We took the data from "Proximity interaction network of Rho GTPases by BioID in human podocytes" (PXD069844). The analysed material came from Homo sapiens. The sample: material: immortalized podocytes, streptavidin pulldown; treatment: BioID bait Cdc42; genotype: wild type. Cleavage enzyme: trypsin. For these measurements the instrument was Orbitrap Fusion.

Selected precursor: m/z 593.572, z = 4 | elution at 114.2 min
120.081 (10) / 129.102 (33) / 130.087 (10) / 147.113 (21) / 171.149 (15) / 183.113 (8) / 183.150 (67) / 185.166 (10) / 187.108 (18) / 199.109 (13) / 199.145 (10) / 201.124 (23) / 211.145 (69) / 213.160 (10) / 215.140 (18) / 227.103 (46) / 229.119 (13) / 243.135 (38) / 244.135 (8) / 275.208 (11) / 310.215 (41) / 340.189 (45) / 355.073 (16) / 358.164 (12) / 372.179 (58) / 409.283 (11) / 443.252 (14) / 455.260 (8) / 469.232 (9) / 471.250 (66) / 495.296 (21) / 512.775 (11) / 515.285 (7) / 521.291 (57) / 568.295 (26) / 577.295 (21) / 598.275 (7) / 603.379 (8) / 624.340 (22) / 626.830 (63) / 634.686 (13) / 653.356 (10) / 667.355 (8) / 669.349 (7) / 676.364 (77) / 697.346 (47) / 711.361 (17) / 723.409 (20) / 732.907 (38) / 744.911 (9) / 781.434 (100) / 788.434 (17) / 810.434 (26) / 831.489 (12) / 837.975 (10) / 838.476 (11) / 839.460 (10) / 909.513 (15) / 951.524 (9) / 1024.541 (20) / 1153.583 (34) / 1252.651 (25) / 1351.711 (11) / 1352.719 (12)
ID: IEEVPELPLVVEDK(+58.01)VEGYKK
Certainty: leaning
Fragment assignments:
147.113: y1 +K
275.208: y2 +K
495.296: y4 +GY
624.340: y5 +E
723.409: y6 +V
909.513: y7 +K(+58.01)
455.260: y7++
1024.541: y8 +D
512.775: y8++
1153.583: y9 +E
577.295: y9++
1252.651: y10 +V
626.830: y10++
1351.711: y11 +V
676.364: y11++
732.907: y12++ +L
781.434: y13++ +P
521.291: y13+++
837.975: y14++ +L
243.135: b2 +IE
372.179: b3 +E
471.250: b4 +V
697.346: b6 +PE
810.434: b7 +L
129.102: y1-H2O
130.087: y1-NH3
667.355: y11-H2O++
215.140: a2
443.252: a4
669.349: a6
171.149: internal VV-CO
183.150: internal LP-CO
185.166: internal LV-CO
199.109: internal PE-CO
199.145: internal VV
201.124: internal EV-CO
211.145: internal LP
213.160: internal LV
227.103: internal PE
229.119: internal EV
310.215: internal PLV
340.189: internal PEL
358.164: internal EEV
409.283: internal PLVV
653.356: internal PLVVED
838.476: y14++ M+1
1352.719: y11 M+1